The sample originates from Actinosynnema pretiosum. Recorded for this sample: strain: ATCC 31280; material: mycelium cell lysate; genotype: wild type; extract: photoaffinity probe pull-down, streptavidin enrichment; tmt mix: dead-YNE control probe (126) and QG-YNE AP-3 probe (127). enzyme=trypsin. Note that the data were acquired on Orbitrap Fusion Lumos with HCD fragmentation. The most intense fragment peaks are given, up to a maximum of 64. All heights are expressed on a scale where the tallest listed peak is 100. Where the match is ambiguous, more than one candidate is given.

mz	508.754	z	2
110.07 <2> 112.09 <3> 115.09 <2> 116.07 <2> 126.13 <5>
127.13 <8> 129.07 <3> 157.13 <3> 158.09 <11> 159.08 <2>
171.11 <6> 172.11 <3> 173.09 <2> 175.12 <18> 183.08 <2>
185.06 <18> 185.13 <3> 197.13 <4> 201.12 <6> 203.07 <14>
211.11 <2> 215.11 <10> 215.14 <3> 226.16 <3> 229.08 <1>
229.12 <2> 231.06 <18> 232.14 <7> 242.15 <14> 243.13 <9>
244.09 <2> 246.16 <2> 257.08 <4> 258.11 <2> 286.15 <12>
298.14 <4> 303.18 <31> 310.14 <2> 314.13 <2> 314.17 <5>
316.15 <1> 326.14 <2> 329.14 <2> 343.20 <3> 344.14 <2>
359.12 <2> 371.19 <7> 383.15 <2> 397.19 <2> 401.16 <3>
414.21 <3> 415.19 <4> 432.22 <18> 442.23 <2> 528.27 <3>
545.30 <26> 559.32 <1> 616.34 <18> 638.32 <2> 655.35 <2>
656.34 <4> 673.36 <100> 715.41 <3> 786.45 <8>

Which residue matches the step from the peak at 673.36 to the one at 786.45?
The gap amounts to 113.09; the matching residue is leucine or isoleucine (L/I) at residue mass 113.08.

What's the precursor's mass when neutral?
1015.493 Da, i.e. (m/z − 1.00728) × 2.

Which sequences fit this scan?
DDIGALEAGR, almost certain, 99%

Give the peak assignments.
y7 (673.36); y3 (303.18); y5 (545.30); y6 (616.34); b2 (231.06); y4 (432.22); y1 (175.12); int. IGA (242.15); a2 (203.07); y3-17 (286.15); y1-17 (158.09); y2-17 (215.11); int. LE (243.13); y8 (786.45); int. GALE (371.19); y2 (232.14); int. IG (171.11); int. DI-28 (201.12); int. ALE (314.17); y7-17 (656.34); y4-17 (415.19); int. AL (185.13); immonium R-17 (112.09); int. AL-28 (157.13); int. LE-28 (215.14); y5-17 (528.27); b4 (401.16); int. GA (129.07); b3 (344.14); int. EAG (258.11); y7-18 (655.35); b3-18 (326.14); y9-18^2 (442.23); int. DI (229.12); a3 (316.15)

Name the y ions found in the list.
y1, y2, y3, y4, y5, y6, y7 and y8.

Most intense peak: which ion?
The peak at m/z 673.36 comes from y7, that is, the last 7 residues (GALEAGR), charge 1+.